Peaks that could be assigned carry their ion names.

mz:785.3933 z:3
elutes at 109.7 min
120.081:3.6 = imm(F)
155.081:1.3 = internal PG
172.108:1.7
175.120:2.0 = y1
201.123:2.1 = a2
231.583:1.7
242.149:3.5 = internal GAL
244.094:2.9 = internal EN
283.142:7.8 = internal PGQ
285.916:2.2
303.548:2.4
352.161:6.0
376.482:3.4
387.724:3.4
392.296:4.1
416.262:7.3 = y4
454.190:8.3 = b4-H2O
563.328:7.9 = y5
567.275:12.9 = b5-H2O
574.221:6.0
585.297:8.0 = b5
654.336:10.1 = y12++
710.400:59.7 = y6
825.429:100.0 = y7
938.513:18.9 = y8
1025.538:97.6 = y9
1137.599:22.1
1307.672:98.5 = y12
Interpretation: EVENLVDTFPGQSIDFFGALR
Match probability: 90%
Other candidates: -
Mods: none
Molecular formula: C107H160N26O34
Error: -0.4 ppm
Explained intensity: 90%
Backbone bonds with an ion: 9 of 20
Residues the ladder does not order: E1-L5, V6-F9, P10-Q12, G18-L20

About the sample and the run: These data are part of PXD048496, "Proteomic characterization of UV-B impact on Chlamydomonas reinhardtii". The sample material stems from Chlamydomonas reinhardtii. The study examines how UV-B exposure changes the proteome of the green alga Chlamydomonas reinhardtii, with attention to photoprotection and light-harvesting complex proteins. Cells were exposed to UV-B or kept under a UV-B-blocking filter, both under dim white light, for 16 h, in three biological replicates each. Recorded for this sample: material: cells, membrane-enriched pellet; treatment: UV-B; time: 16 h; medium: High Salt Medium. The proteins underwent trypsin digestion. Acquisition was done on Q Exactive HF.